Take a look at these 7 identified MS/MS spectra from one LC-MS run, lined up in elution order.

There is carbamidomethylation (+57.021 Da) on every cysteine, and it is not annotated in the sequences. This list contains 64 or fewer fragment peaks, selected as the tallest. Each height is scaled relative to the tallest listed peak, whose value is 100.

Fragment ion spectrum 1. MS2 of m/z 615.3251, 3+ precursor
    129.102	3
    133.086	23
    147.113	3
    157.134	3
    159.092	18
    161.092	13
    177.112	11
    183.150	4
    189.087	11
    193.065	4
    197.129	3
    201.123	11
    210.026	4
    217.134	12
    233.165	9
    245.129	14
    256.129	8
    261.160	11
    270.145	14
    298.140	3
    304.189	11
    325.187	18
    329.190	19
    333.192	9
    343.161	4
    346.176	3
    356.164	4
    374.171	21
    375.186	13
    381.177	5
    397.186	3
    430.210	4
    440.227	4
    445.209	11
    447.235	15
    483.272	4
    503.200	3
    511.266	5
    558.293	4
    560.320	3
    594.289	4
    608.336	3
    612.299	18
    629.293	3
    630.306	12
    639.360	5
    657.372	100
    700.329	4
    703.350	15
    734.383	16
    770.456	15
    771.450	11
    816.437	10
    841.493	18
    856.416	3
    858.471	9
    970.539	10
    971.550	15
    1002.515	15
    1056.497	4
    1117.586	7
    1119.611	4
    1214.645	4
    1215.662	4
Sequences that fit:
* TSVSPGTPFEALPLNWK - 0.99
Mods: none | Calculated monoisotopic mass: 1842.9516 Da | Neutral mass: 1842.953 Da | Order not fixed by the main ion series: T1-S2, V3-S4, P5-T7, P8-F9
Labelled peaks: 129.102: y1-H2O, 147.113: y1, 159.092: W immonium, 161.092: a2, 189.087: b2, 217.134: int(PF-CO), 245.129: int(PF), 256.129: int(PGT), 270.145: b3-H2O, 325.187: int(PLN), 329.190: y5²⁺, 333.192: y2, 343.161: int(SPGT), 346.176: int(TPF), 374.171: int(PFE), 375.186: b4, 430.210: y3-NH3, 445.209: int(PFEA), 447.235: y3, 511.266: int(PLNW), 558.293: int(PFEAL), 560.320: y4, 612.299: b7-H2O, 629.293: int(PGTPFE), 630.306: b7, 657.372: y5, 770.456: y6, 841.493: y7, 856.416: b9-H2O, 970.539: y8, 1056.497: b11-H2O, 1214.645: y10

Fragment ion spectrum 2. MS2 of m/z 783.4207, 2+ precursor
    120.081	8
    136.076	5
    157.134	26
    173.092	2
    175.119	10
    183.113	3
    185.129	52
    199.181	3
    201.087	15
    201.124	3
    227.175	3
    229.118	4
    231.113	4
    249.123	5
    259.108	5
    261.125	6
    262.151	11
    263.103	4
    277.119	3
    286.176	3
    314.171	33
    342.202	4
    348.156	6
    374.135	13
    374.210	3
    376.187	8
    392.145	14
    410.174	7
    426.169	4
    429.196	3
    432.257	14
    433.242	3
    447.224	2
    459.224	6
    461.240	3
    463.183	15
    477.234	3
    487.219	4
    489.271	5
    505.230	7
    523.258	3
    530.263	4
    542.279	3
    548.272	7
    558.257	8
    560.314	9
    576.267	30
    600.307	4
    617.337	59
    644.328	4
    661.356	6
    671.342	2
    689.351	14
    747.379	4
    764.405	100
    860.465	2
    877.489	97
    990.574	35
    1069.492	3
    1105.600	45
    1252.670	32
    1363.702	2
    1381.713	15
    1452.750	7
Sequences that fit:
* IAEFDIIFGQGISR - 0.99
Mods: none | Calculated monoisotopic mass: 1564.8249 Da | Neutral mass: 1564.827 Da | Order not fixed by the main ion series: G11-I12
Labelled peaks: 120.081: F immonium, 157.134: a2, 173.092: int(AE-CO), 175.119: y1, 183.113: int(IS-H2O), 185.129: b2, 199.181: int(II-CO), 201.087: int(AE), 201.124: int(IS), 227.175: int(II), 229.118: int(DI), 249.123: int(EF-CO), 259.108: int(EF-H2O), 262.151: y2, 263.103: int(FD), 277.119: int(EF), 286.176: a3, 314.171: b3, 342.202: int(DII), 348.156: int(AEF), 374.135: int(EFD-H2O), 376.187: int(FDI), 392.145: int(EFD), 432.257: y4, 433.242: a4, 461.240: b4, 463.183: int(AEFD), 489.271: int(FDII), 505.230: int(EFDI), 548.272: a5, 558.257: b5-H2O, 560.314: y5, 576.267: b5, 600.307: y6-NH3, 617.337: y6, 661.356: a6, 671.342: b6-H2O, 689.351: b6, 747.379: y7-NH3, 764.405: y7, 860.465: y8-NH3, 877.489: y8, 990.574: y9, 1105.600: y10, 1252.670: y11, 1363.702: y12-H2O, 1381.713: y12, 1452.750: y13

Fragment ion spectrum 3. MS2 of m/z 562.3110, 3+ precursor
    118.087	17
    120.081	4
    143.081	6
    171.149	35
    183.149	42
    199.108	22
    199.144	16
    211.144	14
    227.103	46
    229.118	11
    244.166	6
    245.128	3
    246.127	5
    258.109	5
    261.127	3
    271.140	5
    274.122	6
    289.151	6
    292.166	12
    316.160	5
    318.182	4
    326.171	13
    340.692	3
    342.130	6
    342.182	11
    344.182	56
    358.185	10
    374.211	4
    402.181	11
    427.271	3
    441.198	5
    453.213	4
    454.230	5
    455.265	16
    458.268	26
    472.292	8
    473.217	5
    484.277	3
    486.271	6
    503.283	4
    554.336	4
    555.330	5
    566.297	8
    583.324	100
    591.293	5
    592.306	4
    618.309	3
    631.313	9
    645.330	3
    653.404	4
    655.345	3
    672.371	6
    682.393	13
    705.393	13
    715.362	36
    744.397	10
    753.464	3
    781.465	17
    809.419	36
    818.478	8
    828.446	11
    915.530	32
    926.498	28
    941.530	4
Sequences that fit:
* AADLIM[Oxidation]ILLPDEVQK - 0.90
Mods: oxidation on M6 | Calculated monoisotopic mass: 1683.9117 Da | Neutral mass: 1683.911 Da | Order not fixed by the main ion series: E12-K15
Labelled peaks: 143.081: b2, 258.109: b3, 358.185: y6²⁺, 484.277: b5, 503.283: y4, 618.309: y5, 631.313: b6, 715.362: y6, 744.397: b7, 828.446: y7, 941.530: y8

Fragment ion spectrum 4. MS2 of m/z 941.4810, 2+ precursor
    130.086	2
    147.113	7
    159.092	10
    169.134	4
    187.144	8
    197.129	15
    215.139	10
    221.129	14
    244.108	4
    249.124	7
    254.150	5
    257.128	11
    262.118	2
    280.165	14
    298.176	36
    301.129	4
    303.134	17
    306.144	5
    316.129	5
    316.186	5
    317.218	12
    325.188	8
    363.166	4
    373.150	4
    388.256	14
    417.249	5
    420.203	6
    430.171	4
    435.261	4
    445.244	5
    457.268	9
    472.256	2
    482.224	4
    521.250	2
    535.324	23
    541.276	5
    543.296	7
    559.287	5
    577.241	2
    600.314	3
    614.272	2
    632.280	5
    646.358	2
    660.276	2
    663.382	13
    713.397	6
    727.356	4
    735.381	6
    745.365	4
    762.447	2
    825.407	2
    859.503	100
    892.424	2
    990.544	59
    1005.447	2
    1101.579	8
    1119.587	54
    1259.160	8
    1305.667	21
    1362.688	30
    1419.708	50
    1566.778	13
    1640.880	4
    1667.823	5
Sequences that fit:
* LTTFGGWEMPVQFAGLK - 0.99
Mods: none | Calculated monoisotopic mass: 1880.9495 Da | Neutral mass: 1880.947 Da | Order not fixed by the main ion series: L1-T2, G15-L16
Labelled peaks: 130.086: y1-NH3, 147.113: y1, 159.092: W immonium, 187.144: a2, 197.129: b2-H2O, 215.139: b2, 221.129: int(TF-CO), 244.108: int(GW), 249.124: int(TF), 262.118: int(FGG), 298.176: b3-H2O, 301.129: int(GGW), 306.144: int(TFG), 316.129: int(WE), 316.186: b3, 317.218: y3, 325.188: int(PVQ), 363.166: int(TFGG), 373.150: int(GWE), 388.256: y4, 430.171: int(GGWE), 445.244: b4-H2O, 472.256: int(PVQF), 535.324: y5, 543.296: int(PVQFA), 559.287: b6-H2O, 600.314: int(PVQFAG), 646.358: y6-NH3, 663.382: y6, 745.365: b7-H2O, 762.447: y7, 825.407: y15-H2O²⁺, 859.503: y8, 892.424: b8, 990.544: y9, 1005.447: b9-H2O, 1101.579: y10-H2O, 1119.587: y10, 1305.667: y11, 1362.688: y12, 1419.708: y13, 1566.778: y14, 1667.823: y15

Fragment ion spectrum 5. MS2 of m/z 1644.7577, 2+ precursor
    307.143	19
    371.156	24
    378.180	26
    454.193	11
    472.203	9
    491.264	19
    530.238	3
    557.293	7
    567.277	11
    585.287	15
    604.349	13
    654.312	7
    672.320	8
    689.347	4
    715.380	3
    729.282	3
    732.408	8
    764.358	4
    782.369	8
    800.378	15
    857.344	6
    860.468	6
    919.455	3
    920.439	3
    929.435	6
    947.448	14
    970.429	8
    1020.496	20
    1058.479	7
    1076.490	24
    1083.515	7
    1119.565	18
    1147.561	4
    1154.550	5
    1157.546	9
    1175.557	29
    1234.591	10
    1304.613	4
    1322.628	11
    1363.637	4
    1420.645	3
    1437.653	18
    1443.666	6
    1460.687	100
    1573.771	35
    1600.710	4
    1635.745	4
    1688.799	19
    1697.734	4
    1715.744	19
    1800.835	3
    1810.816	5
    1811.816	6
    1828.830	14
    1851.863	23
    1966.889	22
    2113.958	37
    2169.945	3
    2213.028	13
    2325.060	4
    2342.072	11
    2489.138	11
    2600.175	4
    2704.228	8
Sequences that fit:
* PSADTLSQFEVFDYDLPEDVCQQLLACK - 0.99
Mods: only the fixed ones | Calculated monoisotopic mass: 3287.5002 Da | Neutral mass: 3287.501 Da | Order not fixed by the main ion series: P1-D4, C27-K28
Labelled peaks: 307.143: y2, 371.156: b4, 378.180: y3, 454.193: b5-H2O, 472.203: b5, 491.264: y4, 530.238: int(CQQL), 557.293: a6, 567.277: b6-H2O, 585.287: b6, 604.349: y5, 654.312: b7-H2O, 672.320: b7, 715.380: y6-NH3, 729.282: int(PEDVCQ), 732.408: y6, 782.369: b8-H2O, 800.378: b8, 860.468: y7, 919.455: a9, 929.435: b9-H2O, 947.448: b9, 1020.496: y8, 1058.479: b10-H2O, 1076.490: b10, 1119.565: y9, 1147.561: a11, 1157.546: b11-H2O, 1175.557: b11, 1234.591: y10, 1304.613: b12-H2O, 1322.628: b12, 1363.637: y11, 1437.653: b13, 1443.666: y12-NH3, 1460.687: y12, 1573.771: y13, 1600.710: b14, 1635.745: parent-H2O²⁺, 1688.799: y14, 1697.734: b15-H2O, 1715.744: b15, 1800.835: a16, 1810.816: b16-H2O, 1811.816: b16-NH3, 1828.830: b16, 1851.863: y15, 1966.889: y16, 2113.958: y17, 2169.945: b19, 2213.028: y18, 2325.060: y19-NH3, 2342.072: y19, 2489.138: y20, 2600.175: y21-NH3, 2704.228: y22

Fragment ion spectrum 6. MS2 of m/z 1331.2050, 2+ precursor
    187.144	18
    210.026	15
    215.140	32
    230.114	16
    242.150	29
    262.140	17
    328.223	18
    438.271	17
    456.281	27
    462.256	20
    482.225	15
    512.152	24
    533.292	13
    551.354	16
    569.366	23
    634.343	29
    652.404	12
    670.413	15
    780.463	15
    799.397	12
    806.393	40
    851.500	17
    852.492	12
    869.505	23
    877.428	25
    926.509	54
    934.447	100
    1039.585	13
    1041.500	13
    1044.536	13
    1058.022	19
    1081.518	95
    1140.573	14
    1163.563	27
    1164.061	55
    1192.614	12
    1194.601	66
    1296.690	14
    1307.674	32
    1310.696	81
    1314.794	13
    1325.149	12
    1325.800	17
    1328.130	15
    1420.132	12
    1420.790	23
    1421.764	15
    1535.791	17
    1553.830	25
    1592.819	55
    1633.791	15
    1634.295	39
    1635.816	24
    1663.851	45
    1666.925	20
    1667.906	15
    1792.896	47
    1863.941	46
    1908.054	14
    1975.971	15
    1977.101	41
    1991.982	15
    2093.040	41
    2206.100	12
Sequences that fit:
* TLLQLTQAEAGDLLLFGAGDTATVDK - 0.99
Mods: none | Calculated monoisotopic mass: 2660.3909 Da | Neutral mass: 2660.395 Da | Order not fixed by the main ion series: T1-L2, D12-L13, G19-D20, T23-V24, D25-K26
Labelled peaks: 187.144: a2, 215.140: b2, 230.114: int(TQ), 242.150: int(LQ), 262.140: y2, 328.223: b3, 438.271: b4-H2O, 456.281: b4, 462.256: y4, 533.292: y5, 551.354: b5-H2O, 569.366: b5, 634.343: y6, 652.404: b6-H2O, 670.413: b6, 780.463: b7-H2O, 806.393: y8, 851.500: b8-H2O, 852.492: b8-NH3, 869.505: b8, 877.428: y9, 934.447: y10, 1081.518: y11, 1194.601: y12, 1307.674: y13, 1535.791: y15, 1592.819: y16, 1663.851: y17, 1792.896: y18, 1863.941: y19, 1991.982: y20, 2093.040: y21

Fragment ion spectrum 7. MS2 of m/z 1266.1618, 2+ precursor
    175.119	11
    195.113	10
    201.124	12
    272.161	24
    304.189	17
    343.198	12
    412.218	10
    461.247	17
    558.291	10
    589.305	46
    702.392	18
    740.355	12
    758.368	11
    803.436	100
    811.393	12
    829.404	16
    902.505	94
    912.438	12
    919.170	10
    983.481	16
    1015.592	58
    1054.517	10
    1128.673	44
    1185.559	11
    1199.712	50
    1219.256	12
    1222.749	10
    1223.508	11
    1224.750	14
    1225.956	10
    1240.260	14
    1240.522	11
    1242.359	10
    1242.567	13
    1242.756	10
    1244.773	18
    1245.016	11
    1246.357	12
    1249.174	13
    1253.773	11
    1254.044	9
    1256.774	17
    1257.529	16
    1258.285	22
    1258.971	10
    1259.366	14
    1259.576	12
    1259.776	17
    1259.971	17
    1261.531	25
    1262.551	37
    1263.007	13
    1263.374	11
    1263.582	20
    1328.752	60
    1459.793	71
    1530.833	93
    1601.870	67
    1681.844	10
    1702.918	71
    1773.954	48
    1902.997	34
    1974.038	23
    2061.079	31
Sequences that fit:
* SLAAQSAEATAAMEALIVTIQSQAR - 0.99
Mods: none | Calculated monoisotopic mass: 2530.3061 Da | Neutral mass: 2530.309 Da | Order not fixed by the main ion series: S1-L2, S22-A24
Labelled peaks: 175.119: y1, 201.124: b2, 272.161: b3, 343.198: b4, 461.247: y4, 558.291: b6, 589.305: y5, 702.392: y6, 740.355: b8-H2O, 758.368: b8, 803.436: y7, 811.393: b9-H2O, 829.404: b9, 902.505: y8, 912.438: b10-H2O, 983.481: b11-H2O, 1015.592: y9, 1054.517: b12-H2O, 1128.673: y10, 1185.559: b13-H2O, 1199.712: y11, 1328.752: y12, 1459.793: y13, 1530.833: y14, 1601.870: y15, 1702.918: y16, 1773.954: y17, 1902.997: y18, 1974.038: y19, 2061.079: y20

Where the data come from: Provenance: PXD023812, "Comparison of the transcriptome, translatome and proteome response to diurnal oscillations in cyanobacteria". The specimen is from Synechocystis sp. PCC 6803 substr. GT-I. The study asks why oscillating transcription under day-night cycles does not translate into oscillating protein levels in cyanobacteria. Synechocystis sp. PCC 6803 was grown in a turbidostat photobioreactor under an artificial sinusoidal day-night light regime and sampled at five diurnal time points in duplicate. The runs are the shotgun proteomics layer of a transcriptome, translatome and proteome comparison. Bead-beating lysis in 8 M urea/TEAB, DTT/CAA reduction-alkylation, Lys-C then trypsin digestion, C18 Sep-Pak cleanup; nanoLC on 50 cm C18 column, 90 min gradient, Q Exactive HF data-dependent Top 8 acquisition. Sample conditions: strain: PCC 6803 substrain GT-I; material: cells; medium: BG-11; setting: turbidostat photobioreactor, artificial day-night light regime, 7% CO2. Peptides were produced with trypsin as the protease. The mass spectrometer used was Q Exactive HF, with HCD as the fragmentation method.